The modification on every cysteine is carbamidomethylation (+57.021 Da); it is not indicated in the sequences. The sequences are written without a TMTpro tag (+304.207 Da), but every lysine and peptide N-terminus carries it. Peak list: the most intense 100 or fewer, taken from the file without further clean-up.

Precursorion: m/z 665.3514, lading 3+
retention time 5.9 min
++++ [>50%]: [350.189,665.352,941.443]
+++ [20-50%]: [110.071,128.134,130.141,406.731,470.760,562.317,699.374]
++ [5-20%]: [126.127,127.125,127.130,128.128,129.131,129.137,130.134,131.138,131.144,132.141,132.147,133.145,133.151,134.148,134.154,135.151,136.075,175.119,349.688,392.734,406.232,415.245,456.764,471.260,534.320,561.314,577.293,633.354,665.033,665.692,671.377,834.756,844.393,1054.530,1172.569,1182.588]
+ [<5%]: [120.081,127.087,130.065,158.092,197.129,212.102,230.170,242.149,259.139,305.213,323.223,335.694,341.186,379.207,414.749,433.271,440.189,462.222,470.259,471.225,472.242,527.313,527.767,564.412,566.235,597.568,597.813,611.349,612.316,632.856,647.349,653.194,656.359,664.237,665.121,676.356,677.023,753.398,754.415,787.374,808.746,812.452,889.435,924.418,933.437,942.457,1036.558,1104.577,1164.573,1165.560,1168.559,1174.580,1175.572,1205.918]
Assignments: 175.119: y(1); 787.374: y(7); 844.393: y(8); 941.443: y(9); 471.225: y(9)^2; 1054.530: y(10); 527.767: y(10)^2; 1182.588: y(11); 433.271: b(2); 562.317: b(3); 699.374: b(4); 350.189: b(4)^2; 812.452: b(5); 406.731: b(5)^2; 470.760: b(6)^2; 527.313: b(7)^2; 632.856: b(10)^2; 676.356: b(11)^2; 158.092: y(1)-NH3; 259.139: y(2)-NH3; 924.418: y(9)-NH3; 462.222: y(9)-H2O^2; 1164.573: y(11)-H2O; 1165.560: y(11)-NH3; 341.186: b(4)-H2O^2; 1036.558: b(7)-NH3; 534.320: a(3); 671.377: a(4); 665.352: p^3; 212.102: internal PGG; 242.149: internal IQ; 379.207: internal HIQ; 110.071: imm. H; 120.081: imm. F; 136.075: imm. Y; 305.213: tag ion; 126.127: tag reporter; 127.125: tag reporter; 127.130: tag reporter; 128.128: tag reporter; 128.134: tag reporter; 129.131: tag reporter; 129.137: tag reporter; 130.134: tag reporter; 130.141: tag reporter; 131.138: tag reporter; 131.144: tag reporter; 132.141: tag reporter; 132.147: tag reporter; 133.145: tag reporter; 133.151: tag reporter; 134.148: tag reporter; 134.154: tag reporter; 135.151: tag reporter; 471.260: b(6)^2+i
Top candidate: AGEHIQLPGGSFGYTR
ID confidence: 99%
Mods: only the fixed ones
Calculated mass: 1993.0342 Da
Matched intensity: 80%
Backbone bonds with an ion: 11 of 15
Organism: Homo sapiens
Precursor neutral mass: 1993.032 Da
Termini: one end was not made by the enzyme
Order not fixed by the main ion series: A1-G2, F12-T15

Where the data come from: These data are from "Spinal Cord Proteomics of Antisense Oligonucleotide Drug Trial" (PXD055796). The sample comes from Homo sapiens. Sample details: run type: fraction series; material: spinal cord tissue; extract: high-pH reversed-phase peptide fraction; fraction: 86. Cleaved with trypsin. Recorded with HCD fragmentation (instrument: Orbitrap Astral).